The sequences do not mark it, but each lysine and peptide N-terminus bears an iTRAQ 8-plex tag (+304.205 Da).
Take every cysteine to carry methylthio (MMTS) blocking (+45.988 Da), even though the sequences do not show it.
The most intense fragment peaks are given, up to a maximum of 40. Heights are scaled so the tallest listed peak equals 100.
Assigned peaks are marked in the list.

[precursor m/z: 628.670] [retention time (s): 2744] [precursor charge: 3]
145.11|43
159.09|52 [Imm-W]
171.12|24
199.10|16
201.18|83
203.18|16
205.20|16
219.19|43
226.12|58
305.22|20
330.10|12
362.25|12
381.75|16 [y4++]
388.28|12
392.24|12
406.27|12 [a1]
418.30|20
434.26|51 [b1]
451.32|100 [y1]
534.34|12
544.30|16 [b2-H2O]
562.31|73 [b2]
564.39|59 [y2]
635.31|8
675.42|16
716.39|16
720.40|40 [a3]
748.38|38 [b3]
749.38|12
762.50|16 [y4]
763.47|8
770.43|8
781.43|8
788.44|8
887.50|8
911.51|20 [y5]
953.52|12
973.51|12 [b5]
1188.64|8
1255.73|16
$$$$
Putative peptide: EQWPQCPTIK
ID confidence: secure, 99%
Lower-ranked matches: none found
Formula: C70[13C]14H134N20[15N]2O22S2
Theoretical neutral mass: 1882.9895 Da
Intensity explained: 49%
Bonds covered: 7 of 9
Source protein: Cathepsin B (CTSB, P07858)
Precursor neutral mass: 1882.988 Da
Order not fixed by the main ion series: P4-Q5, P7-T8

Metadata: In terms of species, the sample is from Homo sapiens. Proteins were cut into peptides with trypsin. Instrument = TripleTOF 5600.